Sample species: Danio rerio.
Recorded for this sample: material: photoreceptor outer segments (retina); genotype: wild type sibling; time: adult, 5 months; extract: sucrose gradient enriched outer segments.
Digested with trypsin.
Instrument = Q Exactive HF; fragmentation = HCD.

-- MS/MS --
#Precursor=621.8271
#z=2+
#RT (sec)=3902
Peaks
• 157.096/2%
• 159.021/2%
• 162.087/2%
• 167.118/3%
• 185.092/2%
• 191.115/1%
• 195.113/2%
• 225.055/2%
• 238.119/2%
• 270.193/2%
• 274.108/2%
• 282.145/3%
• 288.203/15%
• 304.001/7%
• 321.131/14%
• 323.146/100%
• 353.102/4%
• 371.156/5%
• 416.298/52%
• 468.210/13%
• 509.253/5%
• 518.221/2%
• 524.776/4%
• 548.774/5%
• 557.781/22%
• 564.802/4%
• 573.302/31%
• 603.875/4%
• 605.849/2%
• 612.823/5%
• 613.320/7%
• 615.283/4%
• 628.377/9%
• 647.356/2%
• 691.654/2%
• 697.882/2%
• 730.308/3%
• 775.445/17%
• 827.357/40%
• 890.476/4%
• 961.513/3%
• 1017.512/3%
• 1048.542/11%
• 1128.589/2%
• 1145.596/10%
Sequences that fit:
  PPSADFPDLRK - 0.99
Mods: none
Molecular formula: C56H87N15O17
Calculated mass: 1241.6404 Da
Matched intensity: 54%
Precursor neutral mass: 1241.640 Da
Stretches of unproven order: P7-D8, L9-R10
Fragment ions: 416.298: y_3, 628.377: y_5, 775.445: y_6, 890.476: y_7, 961.513: y_8, 1048.542: y_9, 524.776: y_9^2, 1145.596: y_10, 573.302: y_10^2, 195.113: b_2, 282.145: b_3, 468.210: b_5, 615.283: b_6, 827.357: b_8, 548.774: b_10^2, 167.118: a_2, 612.823: prec-H2O^2, 613.320: prec-NH3^2, 157.096: int(PS-CO), 185.092: int(PS), 270.193: int(LR), 371.156: int(PSAD), 518.221: int(PSADF)